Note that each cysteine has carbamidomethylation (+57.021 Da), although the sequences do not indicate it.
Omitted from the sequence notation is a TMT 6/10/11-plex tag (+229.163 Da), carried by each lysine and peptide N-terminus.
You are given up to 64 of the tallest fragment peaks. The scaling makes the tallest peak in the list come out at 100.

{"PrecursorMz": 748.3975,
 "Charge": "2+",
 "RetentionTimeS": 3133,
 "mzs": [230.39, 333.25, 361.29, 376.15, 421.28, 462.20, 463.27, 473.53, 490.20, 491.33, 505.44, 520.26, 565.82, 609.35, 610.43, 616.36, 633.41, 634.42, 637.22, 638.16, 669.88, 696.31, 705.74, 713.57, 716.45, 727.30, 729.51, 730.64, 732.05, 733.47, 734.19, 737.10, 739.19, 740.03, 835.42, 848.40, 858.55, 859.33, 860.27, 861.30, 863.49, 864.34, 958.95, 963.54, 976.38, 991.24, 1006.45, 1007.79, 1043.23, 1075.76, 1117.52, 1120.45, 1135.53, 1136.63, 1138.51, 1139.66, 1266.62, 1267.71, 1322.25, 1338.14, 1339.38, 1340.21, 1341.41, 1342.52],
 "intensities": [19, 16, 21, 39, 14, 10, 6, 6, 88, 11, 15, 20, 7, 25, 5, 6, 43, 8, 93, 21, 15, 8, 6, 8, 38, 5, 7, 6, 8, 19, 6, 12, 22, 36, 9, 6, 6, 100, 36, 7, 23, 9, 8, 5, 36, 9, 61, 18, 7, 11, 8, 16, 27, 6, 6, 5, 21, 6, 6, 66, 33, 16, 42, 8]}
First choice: MEFPEQEK (99%)
Mods: only the fixed ones; Elemental formula: C61[13C]8H108N12[15N]2O20S; Theoretical neutral mass: 1494.7794 Da; Share of listed intensity explained: 61%; Backbone bonds with an ion: 7 of 7; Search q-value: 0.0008; From protein: Microtubule-associated protein 2 (Map2, P20357); Organism: Mus musculus; Observed mass: 1494.780 Da; Order not shown by the fragments: none
Identified fragments: {"333.25": "a1", "361.29": "b1", "376.15": "y1", "421.28": "y5-H2O²⁺", "462.20": "a2", "490.20": "b2", "491.33": "b2+i", "505.44": "y2", "609.35": "a3", "616.36": "y3-NH3", "633.41": "y3", "634.42": "y3+i", "637.22": "b3", "638.16": "b3+i", "716.45": "b4-H2O", "734.19": "b4", "739.19": "parent-H2O²⁺", "835.42": "a5", "859.33": "y5", "860.27": "y5+i", "863.49": "b5", "864.34": "b5+i", "963.54": "a6", "991.24": "b6", "1006.45": "y6", "1117.52": "y7-H2O", "1120.45": "b7", "1135.53": "y7", "1136.63": "y7+i"}

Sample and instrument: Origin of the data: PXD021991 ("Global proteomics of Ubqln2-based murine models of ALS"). Organisms in this study: Homo sapiens and Mus musculus. Experimental condition: material: hippocampus; tmt channels: Ubqln2 knockout and wild type littermates mixed; method: TMT10-plex SPS-MS3, Orbitrap Fusion; fraction: 2. Enzyme: trypsin. Fragmentation method: CID. Fragment masses are of low resolution, good to about 0.5 m/z.